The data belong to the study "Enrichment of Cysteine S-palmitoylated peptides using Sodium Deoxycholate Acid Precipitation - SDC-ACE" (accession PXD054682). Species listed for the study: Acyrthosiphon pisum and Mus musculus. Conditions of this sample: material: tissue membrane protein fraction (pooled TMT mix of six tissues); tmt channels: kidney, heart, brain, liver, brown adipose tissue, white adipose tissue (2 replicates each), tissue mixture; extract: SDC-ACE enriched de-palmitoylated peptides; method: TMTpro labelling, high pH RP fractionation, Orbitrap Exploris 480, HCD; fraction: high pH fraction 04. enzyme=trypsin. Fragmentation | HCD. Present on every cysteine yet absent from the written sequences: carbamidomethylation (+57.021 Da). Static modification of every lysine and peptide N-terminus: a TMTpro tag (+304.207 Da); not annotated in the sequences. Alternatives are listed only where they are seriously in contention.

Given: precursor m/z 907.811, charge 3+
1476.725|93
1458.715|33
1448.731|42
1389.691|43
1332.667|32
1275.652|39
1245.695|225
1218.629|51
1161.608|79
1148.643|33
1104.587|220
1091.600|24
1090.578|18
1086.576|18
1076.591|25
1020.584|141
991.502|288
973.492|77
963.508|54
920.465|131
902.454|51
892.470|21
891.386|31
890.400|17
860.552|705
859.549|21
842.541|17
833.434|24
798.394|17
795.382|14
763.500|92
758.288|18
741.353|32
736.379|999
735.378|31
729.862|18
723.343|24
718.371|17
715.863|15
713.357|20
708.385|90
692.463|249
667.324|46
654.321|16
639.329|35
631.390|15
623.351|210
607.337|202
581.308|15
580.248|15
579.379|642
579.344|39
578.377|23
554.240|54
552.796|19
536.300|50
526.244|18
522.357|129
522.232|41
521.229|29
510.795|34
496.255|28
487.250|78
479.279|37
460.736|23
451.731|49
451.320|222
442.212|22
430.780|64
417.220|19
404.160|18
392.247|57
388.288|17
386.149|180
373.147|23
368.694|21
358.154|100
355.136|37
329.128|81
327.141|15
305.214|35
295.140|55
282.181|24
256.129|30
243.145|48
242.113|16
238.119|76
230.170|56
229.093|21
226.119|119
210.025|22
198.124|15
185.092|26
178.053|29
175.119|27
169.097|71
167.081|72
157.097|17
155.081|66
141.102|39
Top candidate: SSGAEPSALGGGGGSPGACPALGAK - 0.99
Explained intensity: 84%; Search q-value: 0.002; From protein: Reticulon-3 (Rtn3, Q9ES97); Position in protein: 17-41; Neutral mass: 2720.411 Da; Peptide ends: one end was not made by the enzyme; Order taken from the database: G17-A18
Ion assignments: PA-CO internal (141.102); PG internal (155.081); PS-CO internal (157.097); PS-H2O internal (167.081); PA internal (169.097); PS internal (185.092); PGA internal (226.119); GGGG internal (229.093); PSA-H2O internal (238.119); GSP internal (242.113); PSA internal (256.129); PAL internal (282.181); cleaved tag (305.214); ACP internal (329.128); PGAC internal (386.149); b1 (392.247); y6++ (430.780); CPAL internal (442.212); y1 (451.320); b2 (479.279); y7++ (510.795); y2 (522.357); b3 (536.300); PGACPA internal (554.240); a4 (579.344); y3 (579.379); b4 (607.337); y10++ (623.351); y4 (692.463); a5 (708.385); b5-H2O (718.371); b5 (736.379); y5 (763.500); b6 (833.434); y6 (860.552); y18-H2O++ (892.470); b7-H2O (902.454); b7 (920.465); a8 (963.508); b8-H2O (973.492); b8 (991.502); y7 (1020.584); a9 (1076.591); b9-H2O (1086.576); b9 (1104.587); y9 (1148.643); b10 (1161.608); b11 (1218.629); y10 (1245.695); b12 (1275.652); b13 (1332.667); b14 (1389.691); a15 (1448.731); b15-H2O (1458.715); b15 (1476.725)